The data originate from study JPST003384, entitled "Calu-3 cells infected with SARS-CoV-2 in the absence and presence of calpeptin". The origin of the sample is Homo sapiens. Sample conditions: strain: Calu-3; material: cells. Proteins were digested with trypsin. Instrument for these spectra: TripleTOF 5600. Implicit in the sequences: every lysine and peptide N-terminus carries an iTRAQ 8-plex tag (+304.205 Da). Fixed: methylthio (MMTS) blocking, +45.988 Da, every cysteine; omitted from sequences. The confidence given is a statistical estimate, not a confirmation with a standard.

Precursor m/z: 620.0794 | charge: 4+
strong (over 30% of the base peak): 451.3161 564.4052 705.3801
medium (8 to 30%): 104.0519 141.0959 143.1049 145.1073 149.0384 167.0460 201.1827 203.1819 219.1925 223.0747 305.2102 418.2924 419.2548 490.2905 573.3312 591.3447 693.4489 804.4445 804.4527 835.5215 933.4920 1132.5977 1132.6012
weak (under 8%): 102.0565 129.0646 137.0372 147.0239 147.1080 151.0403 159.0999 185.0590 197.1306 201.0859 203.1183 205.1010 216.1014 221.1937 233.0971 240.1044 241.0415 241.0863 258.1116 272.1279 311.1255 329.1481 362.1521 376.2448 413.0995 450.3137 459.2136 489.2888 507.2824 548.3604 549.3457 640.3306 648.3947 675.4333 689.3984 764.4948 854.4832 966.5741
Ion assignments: 451.3161 is y1; 564.4052 is y2; 693.4489 is y3; 764.4948 is y4; 835.5215 is y5; 966.5741 is y6; 419.2548 is b1; 490.2905 is b2; 591.3447 is b3; 705.3801 is b4; 804.4527 is b5; 933.4920 is b6; 1132.5977 is b8; 675.4333 is y3-18; 573.3312 is b3-18; 201.0859 is int(AE); 205.1010 is int(MT-28); 233.0971 is int(MT); 258.1116 is int(EQ); 329.1481 is int(EQA); 102.0565 is E immonium; 104.0519 is M immonium
ID: NATNVEQAFMTMAAEIK - almost certain
Modified residues: only the fixed ones | Elemental formula: C93[13C]14H177N27[15N]2O33S2 | Calculated monoisotopic mass: 2476.2915 Da | Explained intensity: 56% | Backbone bonds with an ion: 13 of 16 | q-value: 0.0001 | Neutral mass: 2476.288 Da | Order not fixed by the main ion series: Q7-A8, F9-T11